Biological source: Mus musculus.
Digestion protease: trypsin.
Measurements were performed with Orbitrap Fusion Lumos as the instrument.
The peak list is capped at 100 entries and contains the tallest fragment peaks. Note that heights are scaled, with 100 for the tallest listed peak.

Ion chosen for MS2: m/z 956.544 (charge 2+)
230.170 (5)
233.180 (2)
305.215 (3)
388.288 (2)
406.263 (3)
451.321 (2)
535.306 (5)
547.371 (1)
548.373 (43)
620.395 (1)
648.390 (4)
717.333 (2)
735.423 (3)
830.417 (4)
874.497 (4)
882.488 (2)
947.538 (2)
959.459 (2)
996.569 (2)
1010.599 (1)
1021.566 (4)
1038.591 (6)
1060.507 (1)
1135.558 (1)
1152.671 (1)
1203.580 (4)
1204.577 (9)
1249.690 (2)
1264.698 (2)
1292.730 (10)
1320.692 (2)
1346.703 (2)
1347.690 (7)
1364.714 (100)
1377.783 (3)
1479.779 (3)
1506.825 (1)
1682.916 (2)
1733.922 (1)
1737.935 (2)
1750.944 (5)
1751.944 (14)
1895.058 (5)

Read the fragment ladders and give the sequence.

The neutral mass of the precursor (m/z 956.544, 2+) is 1911.073 Da.

y series, C-terminal residue first, counted from water plus a proton (19.018):
y1 451.321: +432.303 = K(+304.21)
y2 548.373: +97.052 = P
y? 874.497: +326.124 = tentatively Y + Y
y? 1264.698: +390.201 = a gap that this step does not resolve
y? 1377.783: +113.085 = L/I
y? 1506.825: +129.042 = E
Subtract the last y ion from the whole peptide (MH+): 405.26 = T with the terminal +304.21

b-ion ladder, read starting at the N-terminus, from a single proton (1.007):
b1 406.263: +405.256 = T with the terminal +304.21
b2 535.306: +129.043 = E
b3 648.390: +113.084 = L/I
b4 735.423: +87.033 = S
b5 882.488: +147.065 = F
b6 1038.591: +156.103 = R
b8 1249.690: +211.099 = a gap (could be N + P, in either order)
b9 1364.714: +115.024 = D
From the last b ion to the whole peptide (MH+ - H2O): 529.36 = a gap (could be K(+304.21) + P, in either order)

Reading, N- to C-terminus: (tmtpro)-TELSFR(211.099 Da)DPK(tmtpro) (unresolved stretches are given as masses). Mass does not tell L from I, so L stands for either.

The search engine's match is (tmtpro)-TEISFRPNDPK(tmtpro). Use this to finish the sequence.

The gap of 211.099 is PN, calculated 211.096.
The peptide's calculated mass is 1911.071 Da.

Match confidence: high
Identified fragments:
1364.714	b9
548.373	y2
1347.690	b9-NH3
1038.591	b6
535.306	b2
874.497	y5
648.390	b3
1021.566	b6-NH3
305.215	tag ion
406.263	b1
735.423	b4
1377.783	y9
451.321	y1
1346.703	b9-H2O
1249.690	b8
1264.698	y8
882.488	b5
947.538	precursor-H2O++
1010.599	a6
1506.825	y10
620.395	a3